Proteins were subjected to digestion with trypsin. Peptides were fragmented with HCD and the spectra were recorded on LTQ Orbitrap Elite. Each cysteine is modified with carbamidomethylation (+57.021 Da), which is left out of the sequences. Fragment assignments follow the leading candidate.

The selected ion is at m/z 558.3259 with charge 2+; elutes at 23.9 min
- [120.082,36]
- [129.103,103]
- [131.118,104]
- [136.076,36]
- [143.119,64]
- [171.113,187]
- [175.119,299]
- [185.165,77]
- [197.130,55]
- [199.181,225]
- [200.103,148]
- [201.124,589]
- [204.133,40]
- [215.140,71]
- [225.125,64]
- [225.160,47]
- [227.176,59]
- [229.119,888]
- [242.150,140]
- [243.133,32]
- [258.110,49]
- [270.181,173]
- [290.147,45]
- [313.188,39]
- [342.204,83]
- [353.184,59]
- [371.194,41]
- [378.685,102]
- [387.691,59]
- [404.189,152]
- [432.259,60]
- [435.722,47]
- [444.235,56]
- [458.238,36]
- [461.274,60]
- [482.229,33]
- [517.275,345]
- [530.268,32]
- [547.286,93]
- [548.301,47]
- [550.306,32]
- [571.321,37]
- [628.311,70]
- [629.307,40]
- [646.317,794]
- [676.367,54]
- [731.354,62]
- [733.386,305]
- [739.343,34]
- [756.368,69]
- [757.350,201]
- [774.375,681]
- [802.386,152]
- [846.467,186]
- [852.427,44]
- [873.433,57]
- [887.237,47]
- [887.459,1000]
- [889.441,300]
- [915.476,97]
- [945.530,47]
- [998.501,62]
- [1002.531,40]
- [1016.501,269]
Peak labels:
ion	m/z
y1-H2O	129.103
a2	143.119
b2	171.113
y2	204.133
b3	270.181
y5	461.274
y6	548.301
y8	676.367
y9	733.386
y10	846.467
y11	945.530
Peptide candidates:
- VAVIGGASSGIGK | highly likely
Mods: none
Chemical formula: C48H86N14O16
Precursor mass error: +2.4 ppm
Bonds covered: 7 of 12
Observed mass: 1114.637 Da
Residues the ladder does not order: V1-A2, G6-A7, S9-I11, G12-K13